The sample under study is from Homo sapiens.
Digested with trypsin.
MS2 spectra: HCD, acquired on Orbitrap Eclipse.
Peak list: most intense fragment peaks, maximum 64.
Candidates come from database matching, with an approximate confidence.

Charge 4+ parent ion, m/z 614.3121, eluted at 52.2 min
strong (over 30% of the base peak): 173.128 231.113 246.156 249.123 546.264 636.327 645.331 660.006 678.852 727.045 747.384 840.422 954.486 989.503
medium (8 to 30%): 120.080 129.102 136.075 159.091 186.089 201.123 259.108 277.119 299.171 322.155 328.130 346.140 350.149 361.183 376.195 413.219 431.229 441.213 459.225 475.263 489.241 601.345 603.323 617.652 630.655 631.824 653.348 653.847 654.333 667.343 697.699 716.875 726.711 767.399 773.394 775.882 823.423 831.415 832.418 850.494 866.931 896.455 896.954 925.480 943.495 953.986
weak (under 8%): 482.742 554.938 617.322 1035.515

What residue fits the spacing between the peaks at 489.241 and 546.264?
A residue mass of 57.021, that of glycine (G), matches the observed gap of 57.023.

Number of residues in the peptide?
Peptide length = 23 residues.

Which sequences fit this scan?
EFSLAGGIWHGRAEGLQVGQDAR
Match probability: 0.99

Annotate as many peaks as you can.
mz,ion
246.16,y2
361.18,y3
489.24,y4
546.26,y5
645.33,y6
773.39,y7
943.50,y9
678.85,y13++
747.38,y14++
840.42,y15++
925.48,y17++
617.32,y17+++
953.99,y18++
636.33,y18+++
989.50,y19++
660.01,y19+++
697.70,y20+++
726.71,y21+++
277.12,b2
831.42,y15-H2O++
259.11,b2-H2O
346.14,b3-H2O
459.23,b4-H2O
775.88,b15-H2O++
832.42,b16-H2O++
896.46,b17-H2O++
249.12,a2
173.13,int SL-CO
186.09,int GQ
201.12,int SL
299.17,int GLQ
120.08,imm(F)
159.09,imm(W)
617.65,y17+++ M+1
727.05,y21+++ M+1
896.95,b17-H2O++ M+1
954.49,y18++ M+1

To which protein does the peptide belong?
Ataxin-2-like protein (ATXN2L, Q8WWM7), residues 1048 to 1070.

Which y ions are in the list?
y2, y3, y4, y5, y6, y7, y9, y13, y14, y15, y17, y18, y19, y20 and y21.

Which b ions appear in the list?
b2.

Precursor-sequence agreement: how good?
theoretical_mz=614.3123; error=-0.3 ppm.